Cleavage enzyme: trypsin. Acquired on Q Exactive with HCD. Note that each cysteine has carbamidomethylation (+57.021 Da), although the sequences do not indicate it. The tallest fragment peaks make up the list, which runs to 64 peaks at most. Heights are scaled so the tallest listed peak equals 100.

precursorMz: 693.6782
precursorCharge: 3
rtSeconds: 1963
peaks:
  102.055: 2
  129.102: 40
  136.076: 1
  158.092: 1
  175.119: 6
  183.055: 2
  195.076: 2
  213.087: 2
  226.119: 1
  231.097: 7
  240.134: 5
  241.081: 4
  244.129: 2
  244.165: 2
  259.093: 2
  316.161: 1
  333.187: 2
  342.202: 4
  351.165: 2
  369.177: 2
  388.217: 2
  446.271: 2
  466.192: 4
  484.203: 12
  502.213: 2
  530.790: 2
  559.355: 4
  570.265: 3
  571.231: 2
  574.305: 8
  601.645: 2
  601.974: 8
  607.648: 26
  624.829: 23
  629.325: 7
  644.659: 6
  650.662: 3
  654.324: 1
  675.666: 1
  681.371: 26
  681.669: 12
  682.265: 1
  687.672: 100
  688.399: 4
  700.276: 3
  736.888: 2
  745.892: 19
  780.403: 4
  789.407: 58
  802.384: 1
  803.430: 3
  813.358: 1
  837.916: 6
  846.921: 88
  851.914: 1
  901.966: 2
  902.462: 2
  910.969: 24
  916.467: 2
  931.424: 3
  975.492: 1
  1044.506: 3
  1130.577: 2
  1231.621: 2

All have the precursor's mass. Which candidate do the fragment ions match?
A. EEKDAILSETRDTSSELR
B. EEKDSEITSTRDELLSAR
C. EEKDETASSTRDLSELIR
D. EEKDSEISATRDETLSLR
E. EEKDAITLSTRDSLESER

Best fit: B

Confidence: confident, 99%
Ions assigned: {"y1": 175.119, "y3": 333.187, "y4": 446.271, "y5": 559.355, "y6": 688.399, "y7": 803.430, "y9++": 530.790, "y10++": 574.305, "y11++": 624.829, "y12++": 681.371, "y13++": 745.892, "y14++": 789.407, "y15++": 846.921, "y16++": 910.969, "y16+++": 607.648, "y17++": 975.492, "y17+++": 650.662, "b2": 259.093, "b4": 502.213, "y1-NH3": 158.092, "y3-NH3": 316.161, "y10-NH3": 1130.577, "y11-NH3": 1231.621, "y13-H2O++": 736.888, "y14-H2O++": 780.403, "y15-H2O++": 837.916, "y16-H2O++": 901.966, "y16-NH3++": 902.462, "b2-H2O": 241.081, "b3-H2O": 369.177, "b4-H2O": 484.203, "b5-H2O": 571.231, "b6-H2O": 700.276, "b7-H2O": 813.358, "a1": 102.055, "a2": 231.097, "precursor-H2O+++": 687.672, "int. KD": 244.129}